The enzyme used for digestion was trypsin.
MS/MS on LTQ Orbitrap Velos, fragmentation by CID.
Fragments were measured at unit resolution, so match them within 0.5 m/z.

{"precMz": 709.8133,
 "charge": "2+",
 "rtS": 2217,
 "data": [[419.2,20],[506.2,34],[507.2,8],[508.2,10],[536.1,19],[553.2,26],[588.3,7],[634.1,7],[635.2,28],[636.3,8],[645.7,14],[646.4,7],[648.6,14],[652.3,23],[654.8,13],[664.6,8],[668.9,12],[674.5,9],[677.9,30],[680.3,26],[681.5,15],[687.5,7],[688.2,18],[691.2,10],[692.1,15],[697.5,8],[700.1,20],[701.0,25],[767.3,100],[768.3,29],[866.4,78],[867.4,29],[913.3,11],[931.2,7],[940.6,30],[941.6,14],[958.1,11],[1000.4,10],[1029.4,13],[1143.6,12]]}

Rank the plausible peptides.
AGM[Oxidation]NYVSC[Propionamide]SPFR (prob. 0.99)

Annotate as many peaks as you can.
y3 at 419.2 | y4 at 506.2 | y4 iso1 at 507.2 | b5-NH3 at 536.1 | b5 at 553.2 | b6-H2O at 634.1 | b6-NH3 at 635.2 | b6-NH3 iso1 at 636.3 | y10++ at 645.7 | b6 at 652.3 | y11++ at 674.5 | y5 at 680.3 | precursor-H2O++ at 701.0 | y6 at 767.3 | y6 iso1 at 768.3 | y7 at 866.4 | y7 iso1 at 867.4 | b8 at 913.3 | b9 at 1000.4 | y8 at 1029.4 | y9 at 1143.6